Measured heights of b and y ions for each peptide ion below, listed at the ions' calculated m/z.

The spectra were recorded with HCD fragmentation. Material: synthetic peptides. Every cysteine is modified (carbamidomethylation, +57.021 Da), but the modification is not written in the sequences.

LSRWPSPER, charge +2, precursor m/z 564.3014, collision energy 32
175.12 100 y1
201.12 9 b2
293.15 1 y5 2+
304.16 1 y2
357.22 43 b3
364.20 4 b6 2+
386.19 3 y6 2+
401.21 10 y3
412.72 3 b7 2+
464.24 8 y7 2+
477.25 2 b8 2+
488.25 7 y4
507.76 9 y8 2+
543.30 17 b4
585.30 87 y5
640.36 3 b5
727.39 25 b6
771.38 51 y6
953.48 45 b8

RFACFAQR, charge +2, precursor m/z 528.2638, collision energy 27
175.12 100 y1
303.18 4 y2
304.18 9 b2
341.16 3 y5 2+
341.66 5 b5 2+
374.21 4 y3
375.21 10 b3
377.18 16 b6 2+
521.28 10 y4
535.24 32 b4
681.31 9 y5
682.31 41 b5
752.35 26 y6
753.35 74 b6
881.41 98 b7
899.42 87 y7

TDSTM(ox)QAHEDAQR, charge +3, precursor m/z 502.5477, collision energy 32
175.12 22 y1
217.08 45 b2
374.21 30 y3
378.18 17 y6 2+
489.24 12 y4
551.24 46 y9 2+
601.76 30 y10 2+
618.28 34 y5
645.28 100 y11 2+
702.79 21 y12 2+
755.34 59 y6
826.38 33 y7
954.44 20 y8

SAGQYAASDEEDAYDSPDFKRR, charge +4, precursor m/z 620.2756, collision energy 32
159.08 30 b2
175.12 15 y1
216.10 5 b3
303.70 11 y4 2+
344.16 16 b4
395.20 3 y9 3+
409.74 8 y6 2+
453.25 94 y7 2+
507.22 21 b5
510.76 51 y8 2+
578.26 17 b6
592.30 79 y9 2+
606.38 12 y4
627.81 85 y10 2+
649.29 12 b7
685.33 100 y11 2+
749.85 54 y12 2+
814.37 30 y13 2+
871.88 28 y14 2+
905.50 8 y7
915.40 29 y15 2+
950.92 23 y16 2+
986.44 6 y17 2+
1067.97 5 y18 2+

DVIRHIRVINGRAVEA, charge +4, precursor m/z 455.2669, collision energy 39
215.10 10 b2
406.25 6 b10 3+
445.77 11 b7 2+
477.29 100 b12 3+
484.29 6 b4
495.30 9 b8 2+
500.97 26 b13 3+
533.99 13 b14 3+
535.32 20 y14 3+
568.34 19 y15 3+
577.00 10 b15 3+
608.87 4 b10 2+
637.38 3 b11 2+
667.89 3 y12 2+
734.43 3 b6

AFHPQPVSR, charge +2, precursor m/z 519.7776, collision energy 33
175.12 7 y1
342.20 6 y6 2+
356.17 29 b3
410.72 21 y7 2+
458.27 13 y4
484.26 2 y8 2+
586.33 4 y5
683.38 100 y6
820.44 5 y7

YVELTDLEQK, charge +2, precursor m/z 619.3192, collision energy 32
147.11 17 y1
263.14 64 b2
275.17 18 y2
392.18 23 b3
404.21 12 y3
505.27 2 b4
517.30 18 y4
632.33 18 y5
721.34 1 b6
733.37 44 y6
846.46 41 y7
975.50 100 y8
1074.57 10 y9